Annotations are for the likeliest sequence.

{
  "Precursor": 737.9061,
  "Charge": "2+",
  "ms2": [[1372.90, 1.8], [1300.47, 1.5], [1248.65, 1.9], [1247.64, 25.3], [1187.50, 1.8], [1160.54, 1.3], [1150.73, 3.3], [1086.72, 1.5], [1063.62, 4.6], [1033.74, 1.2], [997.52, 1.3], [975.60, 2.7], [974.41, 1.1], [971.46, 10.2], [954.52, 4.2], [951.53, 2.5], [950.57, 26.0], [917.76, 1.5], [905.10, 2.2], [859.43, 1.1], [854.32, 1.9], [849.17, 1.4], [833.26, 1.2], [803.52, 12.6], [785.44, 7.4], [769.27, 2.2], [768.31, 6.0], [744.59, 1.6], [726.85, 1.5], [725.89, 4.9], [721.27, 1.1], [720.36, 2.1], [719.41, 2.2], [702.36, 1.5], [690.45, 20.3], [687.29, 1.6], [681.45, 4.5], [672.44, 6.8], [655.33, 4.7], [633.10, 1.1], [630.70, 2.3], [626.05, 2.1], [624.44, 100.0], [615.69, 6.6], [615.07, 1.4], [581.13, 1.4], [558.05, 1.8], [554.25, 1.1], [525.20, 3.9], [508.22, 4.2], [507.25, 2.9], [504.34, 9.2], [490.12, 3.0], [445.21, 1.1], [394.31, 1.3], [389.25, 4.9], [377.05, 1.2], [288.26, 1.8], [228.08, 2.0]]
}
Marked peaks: 288.26 is y(2) | 389.25 is y(3) | 504.34 is y(4) | 507.25 is b(5)-H2O | 508.22 is b(5)-NH3 | 525.20 is b(5) | 624.44 is y(10)++ | 655.33 is b(6)-NH3 | 681.45 is y(11)++ | 690.45 is y(5) | 803.52 is y(6) | 950.57 is y(7) | 951.53 is y(7) M+1 | 954.52 is b(8)-NH3 | 971.46 is b(8) | 1063.62 is y(8) | 1150.73 is y(9) | 1247.64 is y(10) | 1248.65 is y(10) M+1
Leading candidate: LNPSLFLWDTLR (confidence 99%)
Chemical formula: C70H107N17O18
Theoretical neutral mass: 1473.7980 Da
Precursor mass error: -0.2 ppm
Order not shown by the fragments: L11-R12

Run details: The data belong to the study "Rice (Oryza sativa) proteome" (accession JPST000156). The sample under study is from Oryza sativa. The sample: material: undifferentiated cultured cells; extract: tryptic digest. Proteins were cut into peptides with trypsin. Instrument = LTQ Orbitrap. The fragment scans are low resolution (about ±0.5 m/z).